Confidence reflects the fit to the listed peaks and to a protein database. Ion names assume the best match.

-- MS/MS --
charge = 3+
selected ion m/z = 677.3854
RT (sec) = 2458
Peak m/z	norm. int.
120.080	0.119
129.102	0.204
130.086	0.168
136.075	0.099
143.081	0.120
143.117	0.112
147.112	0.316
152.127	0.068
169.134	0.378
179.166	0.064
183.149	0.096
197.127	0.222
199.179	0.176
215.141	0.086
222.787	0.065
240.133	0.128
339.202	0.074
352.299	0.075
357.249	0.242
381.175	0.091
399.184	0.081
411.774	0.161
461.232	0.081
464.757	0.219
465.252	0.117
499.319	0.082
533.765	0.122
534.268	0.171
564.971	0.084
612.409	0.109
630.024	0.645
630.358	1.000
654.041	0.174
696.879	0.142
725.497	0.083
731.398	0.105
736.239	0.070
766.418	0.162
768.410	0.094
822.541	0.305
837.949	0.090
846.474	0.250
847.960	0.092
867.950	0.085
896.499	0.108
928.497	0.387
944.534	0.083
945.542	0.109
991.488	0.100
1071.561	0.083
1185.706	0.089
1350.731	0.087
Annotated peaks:
120.080  immonium F
129.102  y1-H2O
130.086  y1-NH3
143.081  b2
147.112  y1
240.133  b3
339.202  b4
357.249  y3
411.774  y8^2
499.319  y5
612.409  y6
630.024  y17^3
630.358  y17^3 13C
725.497  y7
731.398  y13-NH3^2
766.418  b14^2
822.541  y8
846.474  y15^2
944.534  y17^2
1350.731  y12
Putative IDs:
1) AAPVVNKDFEHPLLAAPLK - 99%
Chemical formula: C95H152N24O25
Calculated mass: 2029.1360 Da
Bond coverage: 10 of 18
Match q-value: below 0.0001
Protein: Spindly-like protein spdl-1 (spdl-1, Q17695)
Protein positions: 360-378
Protein's organism: Caenorhabditis elegans
Residues the ladder does not order: V5-K7, D8-H11, P17-L18

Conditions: Organism of origin: Caenorhabditis elegans. Sample conditions: material: embryos; treatment: heat stress (26 °C); extract: GFP-Trap immunoprecipitation. Protein cleavage by trypsin. For these measurements the instrument was Orbitrap Exploris 480 and fragmentation was done by HCD.